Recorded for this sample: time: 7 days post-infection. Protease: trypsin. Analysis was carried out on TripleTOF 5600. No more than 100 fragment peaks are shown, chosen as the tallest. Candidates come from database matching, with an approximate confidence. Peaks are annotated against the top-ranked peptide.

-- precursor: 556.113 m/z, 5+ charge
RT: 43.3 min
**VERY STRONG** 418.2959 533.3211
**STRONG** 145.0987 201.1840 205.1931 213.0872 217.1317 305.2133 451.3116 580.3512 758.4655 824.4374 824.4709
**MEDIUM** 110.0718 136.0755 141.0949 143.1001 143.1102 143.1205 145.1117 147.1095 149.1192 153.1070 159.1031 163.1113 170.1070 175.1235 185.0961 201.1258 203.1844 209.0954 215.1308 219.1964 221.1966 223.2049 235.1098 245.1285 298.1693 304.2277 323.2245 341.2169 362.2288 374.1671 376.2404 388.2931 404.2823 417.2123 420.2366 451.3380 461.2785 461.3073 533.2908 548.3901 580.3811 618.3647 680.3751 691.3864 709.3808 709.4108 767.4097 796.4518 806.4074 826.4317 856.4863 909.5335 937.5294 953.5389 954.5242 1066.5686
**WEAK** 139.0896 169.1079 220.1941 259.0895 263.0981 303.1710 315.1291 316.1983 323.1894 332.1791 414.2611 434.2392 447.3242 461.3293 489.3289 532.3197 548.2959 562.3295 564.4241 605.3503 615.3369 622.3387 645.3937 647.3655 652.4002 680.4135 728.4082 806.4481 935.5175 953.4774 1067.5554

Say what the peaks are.
451.3116: y1+ +K[iTRAQ8plex], 580.3512: y2+ +E, 709.4108: y3+ +E, 856.4863: y4+ +F, 953.5389: y5+ +P, 420.2366: y13^5, 418.2959: b1+ +[iTRAQ8plex]-L, 533.3211: b2+ +D, 767.4097: b4+ +FS, 824.4374: b5+ +G, 937.5294: b6+ +I, 1066.5686: b7+ +E, 691.3864: y3-H2O+, 935.5175: y5-H2O+, 806.4481: b5-H2O+, 652.4002: a3+, 796.4518: a5+, 909.5335: a6+, 374.1671: internal PFE, 758.4655: internal PDIK[iTRAQ8plex], 305.2133: whole tag

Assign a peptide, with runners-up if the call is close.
{"[iTRAQ8plex]-LDFSGIEPDIK[iTRAQ8plex]PFEEK[iTRAQ8plex]": "99%"}